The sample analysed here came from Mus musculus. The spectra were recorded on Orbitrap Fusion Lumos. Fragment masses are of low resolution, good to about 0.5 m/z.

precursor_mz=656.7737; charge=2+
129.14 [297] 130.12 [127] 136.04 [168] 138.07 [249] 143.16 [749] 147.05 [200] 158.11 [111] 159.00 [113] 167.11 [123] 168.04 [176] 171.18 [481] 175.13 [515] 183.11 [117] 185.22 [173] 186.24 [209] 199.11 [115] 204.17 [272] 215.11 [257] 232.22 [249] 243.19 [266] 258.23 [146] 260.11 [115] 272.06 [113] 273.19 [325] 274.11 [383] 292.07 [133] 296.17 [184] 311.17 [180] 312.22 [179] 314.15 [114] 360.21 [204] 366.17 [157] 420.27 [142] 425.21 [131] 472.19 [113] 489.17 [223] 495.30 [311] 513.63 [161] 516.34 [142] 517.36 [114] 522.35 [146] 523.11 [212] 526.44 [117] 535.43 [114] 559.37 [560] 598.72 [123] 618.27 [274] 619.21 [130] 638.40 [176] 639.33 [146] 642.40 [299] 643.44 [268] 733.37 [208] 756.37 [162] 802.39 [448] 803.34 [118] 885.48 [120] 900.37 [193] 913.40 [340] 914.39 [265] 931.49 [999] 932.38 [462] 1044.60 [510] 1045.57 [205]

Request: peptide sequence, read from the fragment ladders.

The precursor sits at m/z 656.7737 with charge 2+, so the neutral mass is 1311.533 Da.

Take water plus a proton (19.018) as the start and read the y series from the C-terminus:
y1 175.13: +156.11 = R
y2 232.22: +57.09 = G
y3 360.21: +127.99 = K/Q
y4 489.17: +128.96 = E
y5 618.27: +129.10 = E
y6 733.37: +115.10 = D
y 900.37: +167.00 = a gap (residues unknown)
Remaining mass between the last y ion and MH+: 412.17 = a gap (residues unknown)

That gives [412.17 Da][167.00 Da]DEE(K/Q)GR; these steps do not settle the rest.

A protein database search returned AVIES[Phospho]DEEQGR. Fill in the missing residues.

Gap 412.17 -> AVIE (412.232)
Gap 167.00 -> S[Phospho] (166.998)
The whole peptide comes to 1311.534 Da, against 1311.533 measured.

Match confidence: secure
Fragment annotation: 175.13 = y1; 232.22 = y2; 360.21 = y3; 489.17 = y4; 618.27 = y5; 733.37 = y6; 900.37 = y7; 171.18 = b2; 158.11 = y1-NH3; 215.11 = y2-NH3; 472.19 = y4-NH3; 802.39 = y7-H3PO4; 931.49 = y8-H3PO4; 1044.60 = y9-H3PO4; 143.16 = a2; 619.21 = y5 isotope; 803.34 = y7-H3PO4 isotope; 932.38 = y8-H3PO4 isotope; 1045.57 = y9-H3PO4 isotope